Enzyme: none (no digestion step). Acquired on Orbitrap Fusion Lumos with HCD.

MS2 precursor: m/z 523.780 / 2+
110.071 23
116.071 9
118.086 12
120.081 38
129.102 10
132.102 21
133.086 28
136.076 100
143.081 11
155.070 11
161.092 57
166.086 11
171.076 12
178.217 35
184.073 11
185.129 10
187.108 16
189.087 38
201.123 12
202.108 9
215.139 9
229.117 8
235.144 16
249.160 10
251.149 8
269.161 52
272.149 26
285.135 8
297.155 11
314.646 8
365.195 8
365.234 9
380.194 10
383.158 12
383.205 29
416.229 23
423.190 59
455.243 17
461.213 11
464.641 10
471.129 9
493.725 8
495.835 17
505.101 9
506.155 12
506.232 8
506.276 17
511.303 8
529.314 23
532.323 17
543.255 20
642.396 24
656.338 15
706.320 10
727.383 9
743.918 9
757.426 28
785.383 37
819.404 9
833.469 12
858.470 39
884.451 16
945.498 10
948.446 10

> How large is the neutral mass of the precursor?
1045.545 Da. Working: subtract the proton mass 1.00728 from the m/z, then multiply by 2.

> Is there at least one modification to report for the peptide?
No, none to report.

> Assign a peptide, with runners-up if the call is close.
TSTDLLFHL
Confidence in the match: near certain
Other candidates: none in contention

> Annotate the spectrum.
132.102 y1+; 269.161 y2+; 416.229 y3+; 529.314 y4+; 642.396 y5+; 757.426 y6+; 858.470 y7+; 945.498 y8+; 189.087 b2+; 251.149 y2-H2O+; 511.303 y4-H2O+; 171.076 b2-H2O+; 161.092 a2+; 110.071 H immonium; 120.081 F immonium

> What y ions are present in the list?
y1, y2, y3, y4, y5, y6, y7 and y8.

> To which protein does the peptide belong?
DNA polymerase alpha subunit B (POLA2, Q14181), residues 472 to 480.